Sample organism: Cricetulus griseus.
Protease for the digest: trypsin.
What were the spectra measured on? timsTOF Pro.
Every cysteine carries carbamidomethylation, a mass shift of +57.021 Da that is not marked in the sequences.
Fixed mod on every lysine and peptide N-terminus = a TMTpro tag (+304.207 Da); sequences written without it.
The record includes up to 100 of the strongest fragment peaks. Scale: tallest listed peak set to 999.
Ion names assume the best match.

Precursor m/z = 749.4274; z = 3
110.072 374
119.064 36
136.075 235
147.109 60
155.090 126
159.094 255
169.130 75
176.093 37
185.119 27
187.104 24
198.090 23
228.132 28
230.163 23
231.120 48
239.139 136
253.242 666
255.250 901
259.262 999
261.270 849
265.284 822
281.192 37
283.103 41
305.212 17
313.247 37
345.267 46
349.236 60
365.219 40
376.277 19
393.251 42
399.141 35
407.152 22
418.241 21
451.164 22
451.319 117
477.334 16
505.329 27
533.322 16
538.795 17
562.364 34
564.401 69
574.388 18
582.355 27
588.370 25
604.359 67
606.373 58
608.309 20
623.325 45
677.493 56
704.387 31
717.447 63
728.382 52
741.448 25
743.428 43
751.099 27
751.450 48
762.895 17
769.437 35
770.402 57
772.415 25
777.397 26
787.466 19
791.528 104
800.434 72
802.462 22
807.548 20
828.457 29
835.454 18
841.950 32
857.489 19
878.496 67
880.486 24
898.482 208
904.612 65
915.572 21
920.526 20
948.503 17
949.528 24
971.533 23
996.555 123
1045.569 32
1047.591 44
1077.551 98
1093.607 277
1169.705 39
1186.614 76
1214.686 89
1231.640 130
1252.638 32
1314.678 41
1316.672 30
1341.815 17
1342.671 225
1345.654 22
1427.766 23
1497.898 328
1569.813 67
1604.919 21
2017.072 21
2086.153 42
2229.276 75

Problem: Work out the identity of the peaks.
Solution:
- H immonium, 110.072
- whole tag, 305.212
- y_1, 451.319
- a_2, 505.329
- b_2, 533.322
- y_2, 564.401
- b_3, 604.359
- y_3, 677.493
- b_4, 717.447
- b_10²⁺, 728.382
- precursor-H2O³⁺, 743.428
- y_4, 791.528
- b_12²⁺, 841.950
- y_12²⁺, 857.489
- b_13²⁺, 898.482
- y_5, 904.612
- b_6, 948.503
- b_7, 1077.551
- a_9, 1314.678
- b_9, 1342.671
- b_11, 1569.813

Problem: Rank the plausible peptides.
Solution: VEALCAEHQINLIK
Confidence: almost certain, 99%

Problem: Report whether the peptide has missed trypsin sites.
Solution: No, none.

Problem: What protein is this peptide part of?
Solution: 40S ribosomal protein S12 (Rps12, A0A061IHI0), residues 65 to 78 (shared; other genes: 1).

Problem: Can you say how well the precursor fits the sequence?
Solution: The calculated m/z equals 749.4323; accordingly, the error equals -6.5 ppm.

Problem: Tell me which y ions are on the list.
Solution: y1, y2, y3, y4, y5 and y12.